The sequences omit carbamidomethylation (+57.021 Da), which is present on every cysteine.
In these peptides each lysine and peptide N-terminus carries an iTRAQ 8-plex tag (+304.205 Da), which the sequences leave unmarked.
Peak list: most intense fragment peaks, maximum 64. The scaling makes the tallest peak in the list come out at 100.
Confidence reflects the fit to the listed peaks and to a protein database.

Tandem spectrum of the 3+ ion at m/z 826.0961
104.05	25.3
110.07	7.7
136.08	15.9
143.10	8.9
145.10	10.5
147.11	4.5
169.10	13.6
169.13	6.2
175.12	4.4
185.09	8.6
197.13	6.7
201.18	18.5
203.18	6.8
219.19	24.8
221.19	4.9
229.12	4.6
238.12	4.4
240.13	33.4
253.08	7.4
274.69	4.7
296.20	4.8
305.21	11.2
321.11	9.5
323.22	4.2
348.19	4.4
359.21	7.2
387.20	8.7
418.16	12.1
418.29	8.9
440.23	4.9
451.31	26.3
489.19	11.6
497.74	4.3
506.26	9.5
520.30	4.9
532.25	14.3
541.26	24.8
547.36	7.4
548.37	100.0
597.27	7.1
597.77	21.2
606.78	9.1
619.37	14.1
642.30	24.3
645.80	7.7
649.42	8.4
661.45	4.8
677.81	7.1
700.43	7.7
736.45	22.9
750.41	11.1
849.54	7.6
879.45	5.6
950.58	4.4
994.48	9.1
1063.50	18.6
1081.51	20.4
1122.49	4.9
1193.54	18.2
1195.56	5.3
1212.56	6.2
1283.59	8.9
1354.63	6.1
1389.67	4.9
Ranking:
1) TNVMEDSMAAATTLSTPK [very high]
Modified residues: only the fixed ones
Chemical formula: C90[13C]14H178N26[15N]2O36S2
Precursor mass error: -5.9 ppm
Explained intensity: 41%
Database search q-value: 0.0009
Source protein: Putative charged multivesicular body protein 1b isoform X1 (C7M84_012057, A0A3R7NXT9)
Protein positions: 38-55
Species: Penaeus vannamei
Neutral mass: 2475.266 Da
Order not fixed by the main ion series: T1-N2, A11-T12
Ions assigned: y1 (451.31), y2 (548.37), y2²⁺ (274.69), y3 (649.42), y4 (736.45), y5 (849.54), y6 (950.58), b2 (520.30), b3 (619.37), b4 (750.41), b5 (879.45), b6 (994.48), b7 (1081.51), b8 (1212.56), b9 (1283.59), b10 (1354.63), b7-H2O (1063.50), imm(M) (104.05), tag ion (305.21)

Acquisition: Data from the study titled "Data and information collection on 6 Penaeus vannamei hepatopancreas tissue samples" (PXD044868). Sampled organism(s): Penaeus vannamei. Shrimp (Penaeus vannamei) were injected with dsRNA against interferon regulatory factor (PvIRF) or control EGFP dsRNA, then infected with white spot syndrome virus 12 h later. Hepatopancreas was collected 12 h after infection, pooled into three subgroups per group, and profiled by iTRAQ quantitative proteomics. Experimental condition: material: hepatopancreas; treatment: white spot syndrome virus infection; time: 12 h post infection. The protease here was trypsin. Measured on Q Exactive HF.